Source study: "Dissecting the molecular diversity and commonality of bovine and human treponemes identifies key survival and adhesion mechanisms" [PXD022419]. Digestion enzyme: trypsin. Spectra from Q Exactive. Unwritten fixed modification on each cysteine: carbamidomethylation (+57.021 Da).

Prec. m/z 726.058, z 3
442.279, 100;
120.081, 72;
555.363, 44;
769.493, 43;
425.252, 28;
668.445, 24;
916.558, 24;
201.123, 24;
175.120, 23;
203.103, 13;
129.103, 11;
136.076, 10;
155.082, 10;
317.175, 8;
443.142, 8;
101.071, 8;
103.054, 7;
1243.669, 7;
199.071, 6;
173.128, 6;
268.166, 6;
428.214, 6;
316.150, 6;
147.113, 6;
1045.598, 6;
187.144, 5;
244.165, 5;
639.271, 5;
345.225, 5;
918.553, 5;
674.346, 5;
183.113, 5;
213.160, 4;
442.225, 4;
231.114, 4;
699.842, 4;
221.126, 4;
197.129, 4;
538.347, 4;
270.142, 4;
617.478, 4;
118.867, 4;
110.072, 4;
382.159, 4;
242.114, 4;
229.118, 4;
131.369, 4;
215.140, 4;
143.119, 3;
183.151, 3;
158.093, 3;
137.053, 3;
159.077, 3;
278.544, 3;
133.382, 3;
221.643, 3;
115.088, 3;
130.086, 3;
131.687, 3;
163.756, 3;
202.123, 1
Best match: LSSATVDLEQSEFTLLPGIR
Conf.: firm, 99%
Modified residues: none | Elemental formula: C96H158N24O33 | Calculated mass: 2175.1423 Da | Share of listed intensity explained: 74% | Backbone bonds with an ion: 10 of 19 | Protein match: HutD family protein (FUT82_07375, A0A0B7GVX5) | Location: 42-61 | Measured neutral mass: 2175.152 Da | Order not fixed by the main ion series: L1-S2, S3-D7, L8-S11, G18-I19
Ion assignments:
mz,ion
101.071,immonium Q
120.081,immonium F
155.082,PG internal
158.093,y1-NH3
159.077,SA internal
173.128,a2
175.120,y1
183.113,b2-H2O
187.144,TL-CO internal
197.129,TL-H2O internal
201.123,b2
215.140,TL internal
221.643,y4^2+
229.118,DL internal
268.166,LPG internal
270.142,b3-H2O
316.150,TVD internal
345.225,y3
425.252,y4-NH3
442.225,b5-H2O
442.279,y4
555.363,y5
668.445,y6
674.346,b7
769.493,y7
916.558,y8
1045.598,y9
1243.669,y11-NH3